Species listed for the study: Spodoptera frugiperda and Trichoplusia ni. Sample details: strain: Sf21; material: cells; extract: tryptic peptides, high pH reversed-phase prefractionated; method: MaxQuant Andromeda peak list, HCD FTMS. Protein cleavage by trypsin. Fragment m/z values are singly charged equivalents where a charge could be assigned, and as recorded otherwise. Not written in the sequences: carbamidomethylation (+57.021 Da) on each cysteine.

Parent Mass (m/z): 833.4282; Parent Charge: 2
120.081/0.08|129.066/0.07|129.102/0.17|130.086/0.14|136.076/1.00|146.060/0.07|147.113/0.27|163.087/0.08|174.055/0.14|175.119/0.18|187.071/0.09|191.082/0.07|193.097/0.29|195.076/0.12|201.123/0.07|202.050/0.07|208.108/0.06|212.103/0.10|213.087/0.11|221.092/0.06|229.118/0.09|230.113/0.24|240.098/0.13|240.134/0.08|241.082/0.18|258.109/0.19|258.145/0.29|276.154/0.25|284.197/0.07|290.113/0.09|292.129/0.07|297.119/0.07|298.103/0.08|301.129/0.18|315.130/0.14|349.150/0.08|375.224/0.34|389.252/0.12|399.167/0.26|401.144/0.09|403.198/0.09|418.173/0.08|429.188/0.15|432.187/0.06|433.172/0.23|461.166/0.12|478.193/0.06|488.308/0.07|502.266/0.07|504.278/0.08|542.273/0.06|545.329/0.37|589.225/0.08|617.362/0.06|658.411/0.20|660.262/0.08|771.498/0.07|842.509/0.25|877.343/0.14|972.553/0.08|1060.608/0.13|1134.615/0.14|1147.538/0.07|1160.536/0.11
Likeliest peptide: QEGYQAW[Dioxidation]IIGIVEK
Posterior probability: 90%
Mods: dioxidation on W7; Formula: C76H116N18O24; Mass error: +0.5 ppm; Neutral mass: 1664.842 Da; Stretches of unproven order: Q1-E2, A6-W7
Labelled peaks: 129.10 -> y1-H2O; 130.09 -> y1-NH3; 136.08 -> Y immonium; 147.11 -> y1; 187.07 -> internal-EG; 193.10 -> internal-GY-CO; 201.12 -> internal-VE-CO; 221.09 -> internal-GY; 229.12 -> internal-VE; 230.11 -> a2; 240.10 -> b2-H2O; 241.08 -> b2-NH3; 258.11 -> b2; 258.15 -> y2-H2O; 276.15 -> y2; 284.20 -> internal-IIG; 290.11 -> internal-AW[Dioxidation]; 292.13 -> internal-YQ; 297.12 -> b3-H2O; 298.10 -> b3-NH3; 315.13 -> b3; 349.15 -> internal-GYQ; 375.22 -> y3; 403.20 -> internal-AW[Dioxidation]I; 418.17 -> internal-QAW[Dioxidation]; 461.17 -> b4-NH3; 478.19 -> b4; 488.31 -> y4; 502.27 -> internal-W[Dioxidation]IIG; 545.33 -> y5; 589.23 -> b5-NH3; 658.41 -> y6; 660.26 -> b6-NH3; 771.50 -> y7; 877.34 -> b7-H2O; 1060.61 -> y9; 1160.54 -> b10-H2O